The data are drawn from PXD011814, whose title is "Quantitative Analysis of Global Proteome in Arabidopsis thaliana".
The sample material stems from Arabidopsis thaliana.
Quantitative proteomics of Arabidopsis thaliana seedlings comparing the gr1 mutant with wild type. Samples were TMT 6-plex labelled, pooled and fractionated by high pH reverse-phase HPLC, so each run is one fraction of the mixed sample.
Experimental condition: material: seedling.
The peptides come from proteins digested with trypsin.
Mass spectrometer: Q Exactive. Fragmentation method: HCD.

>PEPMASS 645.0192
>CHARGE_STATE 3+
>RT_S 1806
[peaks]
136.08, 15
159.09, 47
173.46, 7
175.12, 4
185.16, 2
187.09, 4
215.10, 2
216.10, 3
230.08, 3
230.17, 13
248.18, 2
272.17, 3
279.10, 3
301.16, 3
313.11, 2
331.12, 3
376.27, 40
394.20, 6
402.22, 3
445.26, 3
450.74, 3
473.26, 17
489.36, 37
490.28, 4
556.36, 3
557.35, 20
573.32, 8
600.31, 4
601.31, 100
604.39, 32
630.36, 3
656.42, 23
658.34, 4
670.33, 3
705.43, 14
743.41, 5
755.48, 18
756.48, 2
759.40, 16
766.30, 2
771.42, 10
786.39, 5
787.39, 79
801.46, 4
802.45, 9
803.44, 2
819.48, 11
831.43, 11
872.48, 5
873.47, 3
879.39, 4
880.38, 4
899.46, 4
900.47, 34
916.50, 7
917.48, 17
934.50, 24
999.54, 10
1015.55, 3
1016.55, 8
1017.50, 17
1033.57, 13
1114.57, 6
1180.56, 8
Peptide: [TMT6plex]-DGAQWLVDNTDIK[TMT6plex]
Chance of being right: 99%
Next best: none
Precursor mass error: -0.0 ppm | Matched intensity: 73% | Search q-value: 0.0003 | Measured neutral mass: 1932.036 Da
Marked peaks: b4 at 601.31; b5 at 787.39; imm. W at 159.09; y1 at 376.27; y2 at 489.36; b6 at 900.47; y3 at 604.39; y6 at 934.50; y6-NH3 at 917.48; b3 at 473.26; a5 at 759.40; y4 at 705.43; y7 at 1033.57; intact tag at 230.17; y5 at 819.48; b7 at 999.54; y5-NH3 at 802.45; a4 at 573.32; y7-NH3 at 1016.55; y6-H2O at 916.50; b8 at 1114.57; a6 at 872.48; y5-H2O at 801.46; y7-H2O at 1015.55; int DN at 230.08; int NT at 216.10; int DNT at 331.12; b2 at 402.22; a3 at 445.26; int VD at 215.10